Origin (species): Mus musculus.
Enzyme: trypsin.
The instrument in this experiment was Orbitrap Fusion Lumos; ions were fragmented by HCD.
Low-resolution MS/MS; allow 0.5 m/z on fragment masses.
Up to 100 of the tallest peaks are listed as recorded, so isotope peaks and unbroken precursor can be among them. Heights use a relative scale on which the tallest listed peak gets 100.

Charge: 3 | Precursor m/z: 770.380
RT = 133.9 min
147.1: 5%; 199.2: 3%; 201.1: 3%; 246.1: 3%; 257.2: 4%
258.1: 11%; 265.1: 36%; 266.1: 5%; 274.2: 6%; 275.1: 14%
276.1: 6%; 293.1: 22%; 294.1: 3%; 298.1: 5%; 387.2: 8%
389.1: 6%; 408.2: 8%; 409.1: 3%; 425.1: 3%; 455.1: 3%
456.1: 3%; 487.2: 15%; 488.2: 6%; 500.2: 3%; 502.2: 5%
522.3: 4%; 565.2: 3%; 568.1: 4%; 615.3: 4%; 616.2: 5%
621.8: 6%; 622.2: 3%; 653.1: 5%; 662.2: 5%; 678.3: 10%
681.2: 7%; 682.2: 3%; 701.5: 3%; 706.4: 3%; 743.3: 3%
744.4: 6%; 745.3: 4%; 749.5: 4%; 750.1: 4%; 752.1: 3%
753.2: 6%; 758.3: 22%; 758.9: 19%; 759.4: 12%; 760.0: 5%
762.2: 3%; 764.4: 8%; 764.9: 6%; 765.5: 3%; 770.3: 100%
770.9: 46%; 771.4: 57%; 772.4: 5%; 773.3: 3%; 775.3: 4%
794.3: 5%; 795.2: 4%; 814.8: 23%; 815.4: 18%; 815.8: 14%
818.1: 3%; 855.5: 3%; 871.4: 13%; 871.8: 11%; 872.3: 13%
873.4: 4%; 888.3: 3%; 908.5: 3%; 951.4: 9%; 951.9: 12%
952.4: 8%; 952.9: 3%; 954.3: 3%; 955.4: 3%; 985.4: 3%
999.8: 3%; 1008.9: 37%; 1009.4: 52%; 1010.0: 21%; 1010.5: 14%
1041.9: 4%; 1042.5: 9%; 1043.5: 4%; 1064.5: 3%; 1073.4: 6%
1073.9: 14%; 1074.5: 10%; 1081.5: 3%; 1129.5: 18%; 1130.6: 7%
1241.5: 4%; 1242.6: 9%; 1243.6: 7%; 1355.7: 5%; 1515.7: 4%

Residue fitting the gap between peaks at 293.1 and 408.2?
Spacing 115.1 -> aspartate (D), residue mass 115.0.

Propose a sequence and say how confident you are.
  YEDC[Carbamidomethyl]LIC[Carbamidomethyl]LLSGLQEKPDQK (confidence 0.99)

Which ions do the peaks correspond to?
147.1 y1, 258.1 y2-NH3, 265.1 a2, 275.1 y2, 293.1 b2, 408.2 b3, 487.2 y4, 488.2 y4 iso1, 565.2 y10(2+), 568.1 b4, 615.3 y5, 621.8 y11(2+), 678.3 y12(2+), 681.2 b5, 682.2 b5 iso1, 744.4 y6, 745.3 y6 iso1, 749.5 y13-H2O(2+), 758.3 y13(2+), 764.4 precursor-H2O(3+), 794.3 b6, 814.8 y14(2+), 871.4 y15(2+), 951.4 y16(2+) or b16-H2O(2+), 954.3 b7, 985.4 y8, 1009.4 y17(2+), 1042.5 y9, 1043.5 y9 iso1, 1064.5 y18-H2O(2+), 1129.5 y10, 1130.6 y10 iso1, 1242.6 y11, 1243.6 y11 iso1, 1355.7 y12, 1515.7 y13

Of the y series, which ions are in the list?
y1, y2, y4, y5, y6, y8, y9, y10, y11, y12, y13, y14, y15 and y17.